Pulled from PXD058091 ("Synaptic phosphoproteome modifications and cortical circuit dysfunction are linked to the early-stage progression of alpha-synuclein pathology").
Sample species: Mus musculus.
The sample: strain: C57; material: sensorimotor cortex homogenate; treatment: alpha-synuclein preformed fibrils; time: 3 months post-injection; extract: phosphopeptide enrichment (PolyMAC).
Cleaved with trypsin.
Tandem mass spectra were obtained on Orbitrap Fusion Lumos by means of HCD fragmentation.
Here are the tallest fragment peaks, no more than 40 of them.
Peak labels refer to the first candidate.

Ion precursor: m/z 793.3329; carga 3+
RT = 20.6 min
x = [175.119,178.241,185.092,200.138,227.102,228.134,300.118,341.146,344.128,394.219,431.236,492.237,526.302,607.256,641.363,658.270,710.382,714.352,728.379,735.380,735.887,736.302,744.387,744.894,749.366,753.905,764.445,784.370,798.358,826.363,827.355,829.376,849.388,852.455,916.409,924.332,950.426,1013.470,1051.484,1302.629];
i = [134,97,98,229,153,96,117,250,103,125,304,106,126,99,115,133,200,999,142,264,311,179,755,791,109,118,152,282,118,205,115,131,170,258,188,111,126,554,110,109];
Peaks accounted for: {"175.12": "y1", "431.24": "y4", "714.35": "y7", "829.38": "y8", "916.41": "y9", "1013.47": "y10", "924.33": "b8", "394.22": "b4-H3PO4", "658.27": "b6-H3PO4", "826.36": "b8-H3PO4", "300.12": "internal PSD", "341.15": "internal PEN"}
Possible identities:
#1 APRS[+79.9663]PS[+79.9663]PAPENTPSDPADQGAR (prob. 90%)
Molecular formula: C91H146N30O41P2
Theoretical neutral mass: 2376.9737 Da
Share of listed intensity explained: 37%
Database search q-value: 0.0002
Protein: Zinc finger protein ZFPM1 (Zfpm1, O35615)
Precursor neutral mass: 2376.977 Da
Order not fixed by the main ion series: A1-A8, P9-T12, P16-D18, Q19-A21